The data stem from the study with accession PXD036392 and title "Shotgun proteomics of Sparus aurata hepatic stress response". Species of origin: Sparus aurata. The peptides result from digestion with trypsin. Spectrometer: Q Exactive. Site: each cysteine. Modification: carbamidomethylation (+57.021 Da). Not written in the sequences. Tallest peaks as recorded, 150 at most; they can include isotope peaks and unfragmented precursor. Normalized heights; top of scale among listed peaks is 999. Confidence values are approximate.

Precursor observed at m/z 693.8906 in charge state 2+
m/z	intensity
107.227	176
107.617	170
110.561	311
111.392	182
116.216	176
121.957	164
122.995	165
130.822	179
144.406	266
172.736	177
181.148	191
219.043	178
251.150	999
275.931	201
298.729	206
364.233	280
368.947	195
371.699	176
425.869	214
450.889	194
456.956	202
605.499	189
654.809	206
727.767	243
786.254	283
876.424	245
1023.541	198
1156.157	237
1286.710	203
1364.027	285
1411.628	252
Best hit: IHLYSIQGNTLK
Est. probability: 60%
Interpreted peaks: 251.150 = b2, 364.233 = b3, 1023.541 = y9